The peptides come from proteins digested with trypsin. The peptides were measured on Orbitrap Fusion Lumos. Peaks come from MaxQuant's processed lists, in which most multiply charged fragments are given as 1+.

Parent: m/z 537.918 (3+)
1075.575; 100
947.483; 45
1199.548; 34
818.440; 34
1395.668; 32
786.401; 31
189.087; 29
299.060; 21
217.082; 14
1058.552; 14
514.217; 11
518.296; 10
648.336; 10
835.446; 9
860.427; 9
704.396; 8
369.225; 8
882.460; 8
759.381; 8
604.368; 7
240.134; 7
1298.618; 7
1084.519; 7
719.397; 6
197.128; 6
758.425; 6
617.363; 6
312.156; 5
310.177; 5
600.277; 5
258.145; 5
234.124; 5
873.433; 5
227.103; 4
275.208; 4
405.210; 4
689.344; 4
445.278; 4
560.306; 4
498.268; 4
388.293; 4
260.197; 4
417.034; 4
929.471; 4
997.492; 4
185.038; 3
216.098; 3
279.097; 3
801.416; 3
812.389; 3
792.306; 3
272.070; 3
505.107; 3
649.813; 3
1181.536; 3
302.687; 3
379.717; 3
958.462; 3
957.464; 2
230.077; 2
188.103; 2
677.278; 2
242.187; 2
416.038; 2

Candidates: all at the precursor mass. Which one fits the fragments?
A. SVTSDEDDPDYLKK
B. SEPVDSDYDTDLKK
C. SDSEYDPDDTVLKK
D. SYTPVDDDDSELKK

Option B: SEPVDSDYDTDLKK. The number of matched b and y ions is 2 for A, 14 for B, 2 for C and 5 for D.

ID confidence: very high
Annotation: y10 (1199.548); y12 (1395.668); a2 (189.087); b2 (217.082); internal PVDSD (514.217); y7 (882.460); y5 (604.368); y11 (1298.618); y9 (1084.519); y6 (719.397); internal PVD (312.156); y10++ (600.277); y2 (275.208); y3 (388.293); y8 (997.492); y11++ (649.813); y10-H2O (1181.536); y5++ (302.687); internal PVDSDY (677.278)